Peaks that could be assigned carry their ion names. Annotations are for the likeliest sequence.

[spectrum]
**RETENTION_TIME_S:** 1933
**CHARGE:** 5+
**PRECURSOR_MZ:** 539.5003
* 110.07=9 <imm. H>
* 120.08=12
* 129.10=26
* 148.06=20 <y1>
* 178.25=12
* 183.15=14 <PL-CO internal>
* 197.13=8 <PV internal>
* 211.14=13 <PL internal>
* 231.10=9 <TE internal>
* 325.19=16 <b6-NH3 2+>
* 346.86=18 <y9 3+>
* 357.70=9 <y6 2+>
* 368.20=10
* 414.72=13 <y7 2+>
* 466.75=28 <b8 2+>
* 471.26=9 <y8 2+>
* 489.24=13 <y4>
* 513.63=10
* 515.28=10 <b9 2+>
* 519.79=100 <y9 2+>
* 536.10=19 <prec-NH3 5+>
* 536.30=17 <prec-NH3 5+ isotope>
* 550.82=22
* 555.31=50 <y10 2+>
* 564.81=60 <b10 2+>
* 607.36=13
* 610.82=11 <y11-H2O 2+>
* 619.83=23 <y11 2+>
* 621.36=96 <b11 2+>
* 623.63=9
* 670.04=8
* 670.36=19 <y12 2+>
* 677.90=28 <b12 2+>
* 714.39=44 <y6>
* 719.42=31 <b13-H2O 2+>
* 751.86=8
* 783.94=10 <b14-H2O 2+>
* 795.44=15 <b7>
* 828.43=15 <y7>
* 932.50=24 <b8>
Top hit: LRVAPEEHPVLLTEAPLNPKANRE, 99%
Mods: none; Backbone bonds with an ion: 14 of 23; Measured neutral mass: 2692.465 Da

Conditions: Taxonomy: Homo sapiens. The enzyme used for digestion was Glu-C. Setup: Orbitrap Fusion Lumos, HCD.